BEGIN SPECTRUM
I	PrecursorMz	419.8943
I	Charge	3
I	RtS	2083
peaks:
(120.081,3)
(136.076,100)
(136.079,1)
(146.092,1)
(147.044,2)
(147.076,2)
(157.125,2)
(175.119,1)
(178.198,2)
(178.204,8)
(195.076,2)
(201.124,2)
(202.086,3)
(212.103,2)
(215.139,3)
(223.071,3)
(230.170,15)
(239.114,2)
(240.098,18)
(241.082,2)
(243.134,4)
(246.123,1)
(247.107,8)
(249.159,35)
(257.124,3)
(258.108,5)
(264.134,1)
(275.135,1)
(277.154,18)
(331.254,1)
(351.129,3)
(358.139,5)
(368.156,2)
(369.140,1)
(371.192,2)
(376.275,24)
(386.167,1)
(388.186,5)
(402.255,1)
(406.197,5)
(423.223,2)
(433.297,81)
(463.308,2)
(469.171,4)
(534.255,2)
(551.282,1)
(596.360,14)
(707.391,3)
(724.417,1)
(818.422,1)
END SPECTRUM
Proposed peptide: YLEQQYGK(tmt)
Match confidence: confident, 99%
Mods: a TMT 6/10/11-plex tag on K8
Calculated mass: 1256.6604 Da
Share of listed intensity explained: 83%
Measured neutral mass: 1256.661 Da
Fragment matches: 376.275 (y(1)), 433.297 (y(2)), 596.360 (y(3)), 724.417 (y(4)), 277.154 (b(2)), 406.197 (b(3)), 534.255 (b(4)), 707.391 (y(4)-NH3), 388.186 (b(3)-H2O), 249.159 (a(2)), 215.139 (LE-CO internal), 240.098 (EQ-H2O internal), 243.134 (LE internal), 257.124 (QQ internal), 258.108 (EQ internal), 368.156 (EQQ-H2O internal), 371.192 (LEQ internal), 386.167 (EQQ internal), 136.076 (imm Y), 230.170 (whole tag)

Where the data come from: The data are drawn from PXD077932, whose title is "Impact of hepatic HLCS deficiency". The material is from Mus musculus. Proteins were digested with trypsin. Run on Orbitrap Fusion Lumos, fragmented with HCD.